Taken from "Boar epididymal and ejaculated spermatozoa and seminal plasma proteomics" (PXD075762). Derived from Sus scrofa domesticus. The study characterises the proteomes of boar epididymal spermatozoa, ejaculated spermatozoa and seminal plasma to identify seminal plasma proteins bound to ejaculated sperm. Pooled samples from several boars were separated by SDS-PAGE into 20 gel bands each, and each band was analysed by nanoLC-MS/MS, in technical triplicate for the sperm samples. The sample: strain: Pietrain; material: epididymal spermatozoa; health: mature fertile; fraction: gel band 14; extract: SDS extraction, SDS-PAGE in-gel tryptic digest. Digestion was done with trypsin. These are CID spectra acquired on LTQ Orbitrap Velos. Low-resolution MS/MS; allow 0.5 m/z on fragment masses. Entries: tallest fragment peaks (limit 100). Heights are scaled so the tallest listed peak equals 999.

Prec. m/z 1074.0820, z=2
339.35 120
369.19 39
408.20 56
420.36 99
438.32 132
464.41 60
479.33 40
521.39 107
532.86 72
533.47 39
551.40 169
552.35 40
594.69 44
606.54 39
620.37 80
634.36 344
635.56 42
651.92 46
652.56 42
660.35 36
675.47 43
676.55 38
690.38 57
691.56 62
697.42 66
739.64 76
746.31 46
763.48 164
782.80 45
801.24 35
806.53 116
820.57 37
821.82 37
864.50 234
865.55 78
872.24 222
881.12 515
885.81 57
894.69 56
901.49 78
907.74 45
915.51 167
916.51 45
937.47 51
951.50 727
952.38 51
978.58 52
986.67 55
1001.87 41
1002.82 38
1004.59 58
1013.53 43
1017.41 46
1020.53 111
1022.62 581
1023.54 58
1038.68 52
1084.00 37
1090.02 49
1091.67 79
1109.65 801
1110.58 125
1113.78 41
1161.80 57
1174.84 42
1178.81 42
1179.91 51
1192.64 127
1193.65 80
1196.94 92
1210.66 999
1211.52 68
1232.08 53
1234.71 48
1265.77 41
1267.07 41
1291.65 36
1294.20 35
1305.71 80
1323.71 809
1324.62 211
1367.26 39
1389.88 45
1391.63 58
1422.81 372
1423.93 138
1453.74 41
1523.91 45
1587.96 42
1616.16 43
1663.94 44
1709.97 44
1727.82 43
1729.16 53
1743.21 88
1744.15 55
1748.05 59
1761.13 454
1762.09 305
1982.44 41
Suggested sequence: SVSIPQIVLTSASTETLTGSR
Assignment confidence: very strong
Alternatives: none close
PTMs: none
Chemical formula: C91H159N25O34
Bond coverage: 13 of 20
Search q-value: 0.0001
Protein match: Uncharacterized protein (A0A8D1H4Y1)
Location: 79-99
Taxon: Sus scrofa
Residues whose order the peaks leave open: S1-I4, Q6-I7, T18-R21
Peak annotations: y12 = 1210.66 | y13 = 1323.71 | y11 = 1109.65 | y9 = 951.50 | y10 = 1022.62 | y17²⁺ = 881.12 | y17 = 1761.13 | y14 = 1422.81 | y6 = 634.36 | y17 iso1 = 1762.09 | y8 = 864.50 | y17-H2O²⁺ = 872.24 | y13 iso1 = 1324.62 | y7 = 763.48 | y14 iso1 = 1423.93 | y12-H2O = 1192.64 | y11 iso1 = 1110.58 | b8-H2O = 806.53 | b10-H2O = 1020.53 | y4 = 420.36 | b12 = 1196.94 | y13-H2O = 1305.71 | y11-H2O = 1091.67 | y8 iso1 = 865.55 | y12 iso1 = 1211.52 | a7 = 697.42 | y10-H2O = 1004.59 | y10 iso1 = 1023.54 | b10 = 1038.68 | y9 iso1 = 952.38 | y16 = 1663.94 | b17-H2O = 1709.97 | b12-H2O = 1178.81 | b13-H2O = 1265.77 | y5 = 533.47 | b4-H2O = 369.19